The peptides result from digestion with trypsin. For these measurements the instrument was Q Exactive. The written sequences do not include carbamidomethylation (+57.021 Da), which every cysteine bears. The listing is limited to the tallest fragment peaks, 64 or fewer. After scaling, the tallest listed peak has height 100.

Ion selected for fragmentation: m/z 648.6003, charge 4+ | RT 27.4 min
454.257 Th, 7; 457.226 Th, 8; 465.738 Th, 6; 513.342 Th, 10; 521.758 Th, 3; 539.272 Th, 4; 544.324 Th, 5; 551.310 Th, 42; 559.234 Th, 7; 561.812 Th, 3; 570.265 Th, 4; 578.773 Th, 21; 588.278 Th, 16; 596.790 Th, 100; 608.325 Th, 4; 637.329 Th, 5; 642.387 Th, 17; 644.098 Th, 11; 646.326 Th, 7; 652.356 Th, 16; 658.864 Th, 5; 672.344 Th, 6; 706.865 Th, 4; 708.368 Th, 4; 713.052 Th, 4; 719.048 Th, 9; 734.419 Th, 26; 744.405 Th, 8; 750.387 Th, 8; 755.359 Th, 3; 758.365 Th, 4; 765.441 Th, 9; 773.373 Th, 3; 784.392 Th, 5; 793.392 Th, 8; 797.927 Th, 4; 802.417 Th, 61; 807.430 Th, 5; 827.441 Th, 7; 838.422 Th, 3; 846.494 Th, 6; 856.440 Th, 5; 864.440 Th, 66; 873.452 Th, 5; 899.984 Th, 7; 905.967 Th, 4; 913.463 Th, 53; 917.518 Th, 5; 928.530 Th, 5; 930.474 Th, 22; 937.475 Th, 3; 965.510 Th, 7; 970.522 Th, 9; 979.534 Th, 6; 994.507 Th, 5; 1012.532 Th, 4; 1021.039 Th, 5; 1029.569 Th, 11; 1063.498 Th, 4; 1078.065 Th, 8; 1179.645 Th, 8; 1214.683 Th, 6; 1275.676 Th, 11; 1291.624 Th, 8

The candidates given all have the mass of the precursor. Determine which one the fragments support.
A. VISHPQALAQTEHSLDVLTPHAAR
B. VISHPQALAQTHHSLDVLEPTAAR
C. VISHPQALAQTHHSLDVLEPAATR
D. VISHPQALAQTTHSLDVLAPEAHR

A.

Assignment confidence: confident
Peak identities:
454.257 → y4
551.310 → y5
644.098 → prec-H2O(4+)
652.356 → y6
658.864 → y12(2+)
706.865 → b13(2+)
719.048 → y20(3+)
750.387 → b14(2+)
765.441 → y7
797.927 → b15-H2O(2+)
846.494 → b8
864.440 → b16(2+)
873.452 → y16(2+)
917.518 → b9
965.510 → y18(2+)
970.522 → b18(2+)
979.534 → y9
1012.532 → b19-NH3(2+)
1021.039 → b19(2+)
1078.065 → y20(2+)
1179.645 → y11
1275.676 → b12